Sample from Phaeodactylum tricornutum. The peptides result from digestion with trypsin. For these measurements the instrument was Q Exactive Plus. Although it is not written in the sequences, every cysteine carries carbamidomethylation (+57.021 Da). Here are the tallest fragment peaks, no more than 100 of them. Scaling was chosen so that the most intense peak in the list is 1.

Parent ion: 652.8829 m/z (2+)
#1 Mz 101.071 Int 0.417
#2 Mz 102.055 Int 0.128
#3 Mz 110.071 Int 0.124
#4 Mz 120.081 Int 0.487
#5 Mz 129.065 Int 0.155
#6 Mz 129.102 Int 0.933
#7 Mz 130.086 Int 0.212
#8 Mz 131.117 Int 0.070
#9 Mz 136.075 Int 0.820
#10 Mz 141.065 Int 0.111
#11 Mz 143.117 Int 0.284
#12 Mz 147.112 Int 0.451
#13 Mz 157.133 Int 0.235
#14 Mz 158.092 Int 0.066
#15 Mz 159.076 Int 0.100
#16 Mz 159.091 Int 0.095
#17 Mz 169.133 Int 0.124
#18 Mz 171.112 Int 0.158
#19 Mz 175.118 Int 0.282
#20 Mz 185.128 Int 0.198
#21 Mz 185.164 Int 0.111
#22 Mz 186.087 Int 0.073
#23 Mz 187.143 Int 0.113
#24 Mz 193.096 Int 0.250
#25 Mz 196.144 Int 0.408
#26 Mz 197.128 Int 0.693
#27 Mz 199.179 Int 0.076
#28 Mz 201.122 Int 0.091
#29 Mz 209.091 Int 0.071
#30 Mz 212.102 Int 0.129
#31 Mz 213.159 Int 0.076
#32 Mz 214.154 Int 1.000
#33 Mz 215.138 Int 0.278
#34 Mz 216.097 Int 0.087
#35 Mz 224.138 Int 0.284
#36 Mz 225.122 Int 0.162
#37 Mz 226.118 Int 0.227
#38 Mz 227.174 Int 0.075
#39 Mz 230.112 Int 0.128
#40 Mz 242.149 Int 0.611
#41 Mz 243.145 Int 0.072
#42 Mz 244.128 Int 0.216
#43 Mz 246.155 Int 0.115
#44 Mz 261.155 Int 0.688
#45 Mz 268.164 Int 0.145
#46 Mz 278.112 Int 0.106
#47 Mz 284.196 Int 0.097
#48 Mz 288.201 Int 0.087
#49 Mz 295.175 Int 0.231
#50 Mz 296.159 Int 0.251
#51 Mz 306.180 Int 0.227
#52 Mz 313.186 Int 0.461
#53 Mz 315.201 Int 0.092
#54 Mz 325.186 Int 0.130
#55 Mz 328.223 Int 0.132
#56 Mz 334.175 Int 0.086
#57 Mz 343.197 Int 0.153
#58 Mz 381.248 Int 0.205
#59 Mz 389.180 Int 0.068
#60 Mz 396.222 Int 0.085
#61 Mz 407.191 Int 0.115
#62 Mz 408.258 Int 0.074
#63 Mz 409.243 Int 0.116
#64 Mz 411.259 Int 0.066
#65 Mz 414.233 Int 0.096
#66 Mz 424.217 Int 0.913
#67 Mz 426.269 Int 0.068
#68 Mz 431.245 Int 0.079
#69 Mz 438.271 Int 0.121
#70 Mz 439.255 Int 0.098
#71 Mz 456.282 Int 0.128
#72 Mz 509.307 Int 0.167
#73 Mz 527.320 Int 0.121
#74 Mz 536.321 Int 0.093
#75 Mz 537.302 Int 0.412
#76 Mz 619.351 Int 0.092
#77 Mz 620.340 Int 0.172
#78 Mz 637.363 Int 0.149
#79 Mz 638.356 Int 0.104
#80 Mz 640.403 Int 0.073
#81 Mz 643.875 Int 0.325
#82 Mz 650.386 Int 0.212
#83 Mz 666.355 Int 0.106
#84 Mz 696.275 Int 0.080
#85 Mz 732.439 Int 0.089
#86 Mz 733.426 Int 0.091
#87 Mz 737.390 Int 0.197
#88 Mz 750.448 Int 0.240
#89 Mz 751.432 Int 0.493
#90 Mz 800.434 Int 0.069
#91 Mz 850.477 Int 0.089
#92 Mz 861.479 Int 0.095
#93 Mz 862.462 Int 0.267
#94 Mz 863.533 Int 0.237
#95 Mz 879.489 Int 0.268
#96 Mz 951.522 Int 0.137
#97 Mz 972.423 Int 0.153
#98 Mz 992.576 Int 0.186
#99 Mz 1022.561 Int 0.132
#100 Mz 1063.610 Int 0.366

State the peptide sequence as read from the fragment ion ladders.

Precursor m/z = 652.8829, charge = 2+, neutral mass = 1303.751 Da.

Stepping through the y ions from the C-terminus, beginning from water plus a proton (19.018):
y1 147.112: +128.094 = K
y2 261.155: +114.043 = N
y3 424.217: +163.062 = Y
y4 537.302: +113.085 = L/I
y5 650.386: +113.084 = L/I
y6 751.432: +101.046 = T
y7 879.489: +128.057 = Q
y8 992.576: +113.087 = L/I
y9 1063.610: +71.034 = A
From: last y ion; to: whole peptide (MH+); difference: 241.15 = possibly L/I + Q

b series, read from the N-terminus, starting from a proton (1.007):
b2 242.149: +241.142 = possibly L/I + Q
b3 313.186: +71.037 = A
b4 426.269: +113.083 = L/I

Result: <241.142>ALQTLLYNK, incomplete where a mass is shown. Each L may be isoleucine.

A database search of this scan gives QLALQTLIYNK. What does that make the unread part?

241.142 Da is QL, whose residues add up to 241.143.
Whole peptide: calculated 1303.750 Da, measured 1303.751.

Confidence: almost certain
Interpreted peaks:
| m/z | ion |
|---|---|
| 147.112 | y1 |
| 261.155 | y2 |
| 424.217 | y3 |
| 537.302 | y4 |
| 650.386 | y5 |
| 751.432 | y6 |
| 879.489 | y7 |
| 992.576 | y8 |
| 1063.610 | y9 |
| 242.149 | b2 |
| 313.186 | b3 |
| 426.269 | b4 |
| 129.102 | y1-H2O |
| 130.086 | y1-NH3 |
| 243.145 | y2-H2O |
| 244.128 | y2-NH3 |
| 407.191 | y3-NH3 |
| 733.426 | y6-H2O |
| 861.479 | y7-H2O |
| 862.462 | y7-NH3 |
| 431.245 | y7-H2O(2+) |
| 224.138 | b2-H2O |
| 225.122 | b2-NH3 |
| 295.175 | b3-H2O |
| 296.159 | b3-NH3 |
| 408.258 | b4-H2O |
| 409.243 | b4-NH3 |
| 536.321 | b5-H2O |
| 637.363 | b6-H2O |
| 750.448 | b7-H2O |
| 863.533 | b8-H2O |
| 101.071 | a1 |
| 214.154 | a2 |
| 643.875 | precursor-H2O(2+) |
| 157.133 | int LA-CO |
| 185.128 | int LA |
| 187.143 | int TL-CO |
| 197.128 | int TL-H2O |
| 199.179 | int LI-CO |
| 212.102 | int QT-H2O |
| 215.138 | int TL |
| 227.174 | int LI |
| 230.112 | int QT |
| 278.112 | int YN |
| 325.186 | int LQT-H2O |
| 328.223 | int TLI |
| 343.197 | int LQT |
| 414.233 | int ALQT |
| 456.282 | int LQTL |
| 136.075 | immonium Y |